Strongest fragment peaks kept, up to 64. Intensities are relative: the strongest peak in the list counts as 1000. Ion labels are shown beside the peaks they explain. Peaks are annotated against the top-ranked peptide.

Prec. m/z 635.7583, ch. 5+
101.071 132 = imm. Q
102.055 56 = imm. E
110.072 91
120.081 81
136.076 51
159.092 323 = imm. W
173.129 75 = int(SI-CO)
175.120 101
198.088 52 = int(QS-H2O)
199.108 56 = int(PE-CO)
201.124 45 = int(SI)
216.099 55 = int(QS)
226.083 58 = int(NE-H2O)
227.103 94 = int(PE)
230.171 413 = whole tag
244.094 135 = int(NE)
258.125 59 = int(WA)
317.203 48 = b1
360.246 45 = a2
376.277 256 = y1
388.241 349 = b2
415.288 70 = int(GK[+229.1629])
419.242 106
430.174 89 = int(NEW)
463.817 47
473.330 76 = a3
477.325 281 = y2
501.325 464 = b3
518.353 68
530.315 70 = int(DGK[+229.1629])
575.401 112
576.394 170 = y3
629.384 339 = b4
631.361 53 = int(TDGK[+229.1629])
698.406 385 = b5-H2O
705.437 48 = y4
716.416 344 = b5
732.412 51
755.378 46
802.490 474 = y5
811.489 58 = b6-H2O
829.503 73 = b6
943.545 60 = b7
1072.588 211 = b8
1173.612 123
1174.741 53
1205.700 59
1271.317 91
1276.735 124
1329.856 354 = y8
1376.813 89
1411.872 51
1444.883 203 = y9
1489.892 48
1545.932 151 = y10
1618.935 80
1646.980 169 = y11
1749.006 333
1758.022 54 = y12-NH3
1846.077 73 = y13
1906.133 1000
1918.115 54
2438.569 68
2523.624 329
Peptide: [+229.1629]-SALQSINEWAAQTTDGK[+229.1629]LPEVTK[+229.1629]
Probability correct: 99%
Modified residues: a TMT 6/10/11-plex tag on the N-terminus, a TMT 6/10/11-plex tag on K17 and a TMT 6/10/11-plex tag on K23
Chemical formula: C132[13C]12H235N32[15N]3O44
Calculated mass: 3173.7541 Da
Precursor error: +0.3 ppm
Matched intensity: 67%
Bond coverage: 18 of 22
Protein match: Serpin H1 (SERPINH1, P50454)
Protein's organism: Homo sapiens
Residues the ladder does not order: W9-A10, A11-Q12, G16-L18

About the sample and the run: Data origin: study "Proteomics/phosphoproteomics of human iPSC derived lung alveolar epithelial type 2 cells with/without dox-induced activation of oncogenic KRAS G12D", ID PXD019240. The material is from Homo sapiens. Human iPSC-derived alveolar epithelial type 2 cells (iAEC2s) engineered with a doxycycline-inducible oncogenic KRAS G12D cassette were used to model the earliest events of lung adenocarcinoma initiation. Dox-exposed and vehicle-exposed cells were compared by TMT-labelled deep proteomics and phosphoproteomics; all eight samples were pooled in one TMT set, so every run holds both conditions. Conditions of this sample: strain: iPSC line with NKX2-1 GFP and SFTPC tdTomato reporters; material: iPSC-derived alveolar epithelial type 2 cells; genotype: doxycycline-inducible KRAS G12D in AAVS1; extract: whole proteome; tmt mix: doxycycline vs vehicle. The enzyme used for digestion was trypsin. Spectra were acquired on Q Exactive HF-X. Peaks come from MaxQuant's processed lists, in which most multiply charged fragments are given as 1+.